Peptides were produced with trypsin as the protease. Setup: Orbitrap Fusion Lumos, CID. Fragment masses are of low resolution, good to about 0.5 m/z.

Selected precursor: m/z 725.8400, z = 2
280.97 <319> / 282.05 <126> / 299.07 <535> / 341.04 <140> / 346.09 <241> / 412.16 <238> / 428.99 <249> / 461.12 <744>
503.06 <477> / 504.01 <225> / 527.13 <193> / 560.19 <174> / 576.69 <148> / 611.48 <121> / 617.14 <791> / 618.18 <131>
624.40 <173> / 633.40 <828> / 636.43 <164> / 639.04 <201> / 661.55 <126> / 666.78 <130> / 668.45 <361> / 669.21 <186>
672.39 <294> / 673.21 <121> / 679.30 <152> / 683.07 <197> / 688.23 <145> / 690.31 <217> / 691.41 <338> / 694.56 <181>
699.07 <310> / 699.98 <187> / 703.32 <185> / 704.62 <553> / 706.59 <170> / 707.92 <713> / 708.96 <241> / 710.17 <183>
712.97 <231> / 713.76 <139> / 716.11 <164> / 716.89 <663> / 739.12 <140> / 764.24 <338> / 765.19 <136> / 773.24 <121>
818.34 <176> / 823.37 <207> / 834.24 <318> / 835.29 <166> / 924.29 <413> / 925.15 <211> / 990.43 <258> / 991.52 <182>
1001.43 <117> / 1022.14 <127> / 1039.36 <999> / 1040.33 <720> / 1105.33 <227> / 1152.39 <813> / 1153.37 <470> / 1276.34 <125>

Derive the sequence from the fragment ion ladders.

The precursor at m/z 725.8400, charge 2+, has a neutral mass of 1449.665 Da.

From the C-terminus, the y series, with water plus one proton (19.018) as its origin:
y(n) 346.09: +327.07 = a gap (residues unknown)
y(n) 461.12: +115.03 = D
y(n) 560.19: +99.07 = V
y(n) 617.14: +56.95 = G
y(n) 764.24: +147.10 = F
y(n) 924.29: +160.05 = C(+57.02)
y(n) 1039.36: +115.07 = D
y(n) 1152.39: +113.03 = L/I
Between the last y ion and the whole peptide (MH+): 298.28 = a gap (residues unknown)

Starting from a proton (1.007), the b series reads from the N-terminus:
b(n) 299.07: +298.06 = a gap (residues unknown)
b(n) 412.16: +113.09 = L/I
b(n) 527.13: +114.97 = D
b(n) 834.24: +307.11 = a gap that could be C(+57.02) + F, or C(+57.02) + M(+15.99)
b(n) 990.43: +156.19 = a gap that could be R, or G + V
b(n) 1105.33: +114.90 = D
b(n) 1276.34: +171.01 = a gap that could be G + N
Going from the last b ion to the whole peptide (MH+ minus water): 156.32 = R

Putting the steps together: (298.06 Da)LDC[+57.0215]FGVD(171.01 Da)R. This is not a full sequence. Mass does not tell L from I, so L stands for either.

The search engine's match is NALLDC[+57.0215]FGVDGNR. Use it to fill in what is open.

298.06 Da is NAL, whose residues add up to 298.164.
171.01 Da is GN, whose residues add up to 171.064.
Peptide mass: 1449.667 Da (calculated).

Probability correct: 99%
Peak assignments:
- b(3)+, 299.07
- y(3)+, 346.09
- b(4)+, 412.16
- y(4)+, 461.12
- b(5)+, 527.13
- y(5)+, 560.19
- y(10)++, 576.69
- y(6)+, 617.14
- y(6)+ M+1, 618.18
- y(11)++, 633.40
- precursor-H2O++, 716.89
- y(7)+, 764.24
- y(7)+ M+1, 765.19
- b(7)+, 834.24
- b(7)+ M+1, 835.29
- y(8)+, 924.29
- y(8)+ M+1, 925.15
- b(9)+, 990.43
- b(9)+ M+1, 991.52
- y(9)+, 1039.36
- y(9)+ M+1, 1040.33
- b(10)+, 1105.33
- y(10)+, 1152.39
- y(10)+ M+1, 1153.37
- b(12)+, 1276.34